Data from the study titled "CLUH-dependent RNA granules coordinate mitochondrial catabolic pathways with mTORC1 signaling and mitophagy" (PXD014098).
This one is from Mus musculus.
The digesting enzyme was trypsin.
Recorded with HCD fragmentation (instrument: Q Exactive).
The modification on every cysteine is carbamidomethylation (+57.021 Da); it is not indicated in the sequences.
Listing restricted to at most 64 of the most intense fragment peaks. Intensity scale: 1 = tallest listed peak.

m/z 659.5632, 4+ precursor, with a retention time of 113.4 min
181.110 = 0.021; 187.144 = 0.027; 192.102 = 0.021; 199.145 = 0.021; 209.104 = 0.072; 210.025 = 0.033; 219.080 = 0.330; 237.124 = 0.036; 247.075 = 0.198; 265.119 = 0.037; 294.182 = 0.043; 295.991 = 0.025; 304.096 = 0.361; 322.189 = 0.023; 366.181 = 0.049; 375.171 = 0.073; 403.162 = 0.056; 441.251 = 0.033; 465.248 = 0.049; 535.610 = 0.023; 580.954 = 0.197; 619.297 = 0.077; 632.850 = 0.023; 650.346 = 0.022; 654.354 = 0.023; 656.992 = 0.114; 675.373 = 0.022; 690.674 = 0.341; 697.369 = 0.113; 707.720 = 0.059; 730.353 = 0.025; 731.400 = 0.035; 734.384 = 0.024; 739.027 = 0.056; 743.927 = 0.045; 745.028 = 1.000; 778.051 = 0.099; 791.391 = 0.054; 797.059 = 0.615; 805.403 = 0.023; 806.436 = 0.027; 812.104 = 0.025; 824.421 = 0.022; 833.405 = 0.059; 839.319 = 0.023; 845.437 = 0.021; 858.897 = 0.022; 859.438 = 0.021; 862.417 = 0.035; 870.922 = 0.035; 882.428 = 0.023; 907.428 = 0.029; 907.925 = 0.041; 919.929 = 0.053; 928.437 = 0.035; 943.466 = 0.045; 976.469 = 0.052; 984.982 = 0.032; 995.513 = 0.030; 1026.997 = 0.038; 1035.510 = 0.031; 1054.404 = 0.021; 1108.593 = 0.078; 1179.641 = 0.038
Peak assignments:
219.080,a2
237.124,int. YT-CO
247.075,b2
265.119,int. YT
304.096,b3
375.171,a4
403.162,b4
465.248,y11+++
580.954,y14+++
619.297,y15+++
632.850,y10++
656.992,y16+++
675.373,y6
690.674,y17+++
697.369,y11++
745.028,y18+++
778.051,y19+++
797.059,y20+++
805.403,y13++
862.417,y14-NH3++
870.922,y14++
919.929,y15-NH3++
928.437,y15++
976.469,y16-NH3++
984.982,y16++
1026.997,y17-NH3++
1035.510,y17++
Rank 1: DMGVYTLDMTDENYRRTQATVR
Certainty: near certain, 99%
Modified residues: none
Theoretical neutral mass: 2634.2166 Da
Matched intensity: 76%
Precursor neutral mass: 2634.224 Da
Stretches of unproven order: D1-M2, T10-D11, N13-R16, T17-R22